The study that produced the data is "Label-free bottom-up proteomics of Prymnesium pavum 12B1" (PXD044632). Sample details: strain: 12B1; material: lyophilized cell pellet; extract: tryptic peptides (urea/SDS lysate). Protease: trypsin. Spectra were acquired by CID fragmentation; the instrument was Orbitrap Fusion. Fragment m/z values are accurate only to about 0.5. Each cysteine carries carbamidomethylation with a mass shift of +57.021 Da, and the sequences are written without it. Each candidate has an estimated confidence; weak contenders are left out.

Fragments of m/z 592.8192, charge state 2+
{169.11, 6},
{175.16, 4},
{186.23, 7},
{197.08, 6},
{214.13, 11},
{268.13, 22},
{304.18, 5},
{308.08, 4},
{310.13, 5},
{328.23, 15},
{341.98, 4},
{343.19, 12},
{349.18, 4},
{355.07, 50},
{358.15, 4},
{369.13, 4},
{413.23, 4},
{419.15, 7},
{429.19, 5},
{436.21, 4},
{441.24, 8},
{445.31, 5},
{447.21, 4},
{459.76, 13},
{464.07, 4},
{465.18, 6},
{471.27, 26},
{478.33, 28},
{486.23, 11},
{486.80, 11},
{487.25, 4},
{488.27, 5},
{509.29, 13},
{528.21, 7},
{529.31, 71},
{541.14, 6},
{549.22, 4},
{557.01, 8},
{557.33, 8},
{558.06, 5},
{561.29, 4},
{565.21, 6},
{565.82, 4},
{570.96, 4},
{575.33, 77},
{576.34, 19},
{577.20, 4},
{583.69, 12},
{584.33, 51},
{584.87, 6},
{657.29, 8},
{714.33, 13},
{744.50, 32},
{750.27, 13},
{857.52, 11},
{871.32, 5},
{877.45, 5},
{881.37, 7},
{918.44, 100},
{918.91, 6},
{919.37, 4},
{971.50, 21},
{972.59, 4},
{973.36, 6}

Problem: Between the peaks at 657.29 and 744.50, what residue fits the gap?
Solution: Delta = 87.21; match: serine (S) (residue mass 87.03).

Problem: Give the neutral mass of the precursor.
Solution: With 1.00728 as the proton mass, (m/z − 1.00728) × 2 = 1183.624 Da.

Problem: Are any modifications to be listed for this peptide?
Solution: No, none to report.

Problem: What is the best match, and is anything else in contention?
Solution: NVNISADKPAR (0.99)

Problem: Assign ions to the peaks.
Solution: 175.16 = y1, 186.23 = a2, 197.08 = b2-NH3, 214.13 = b2, 310.13 = b3-H2O, 328.23 = b3, 343.19 = y3, 413.23 = a4, 429.19 = y8++, 441.24 = b4, 471.27 = y4, 486.23 = y9++, 528.21 = b5, 583.69 = precursor-H2O++, 657.29 = y6, 714.33 = b7, 744.50 = y7, 857.52 = y8, 971.50 = y9, 972.59 = y9 M+1

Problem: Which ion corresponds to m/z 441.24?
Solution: The ion b4 accounts for m/z 441.24: the first 4 residues (NVNI), charge 1+.

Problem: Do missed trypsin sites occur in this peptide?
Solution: None were missed.

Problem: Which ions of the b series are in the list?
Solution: b2, b3, b4, b5 and b7.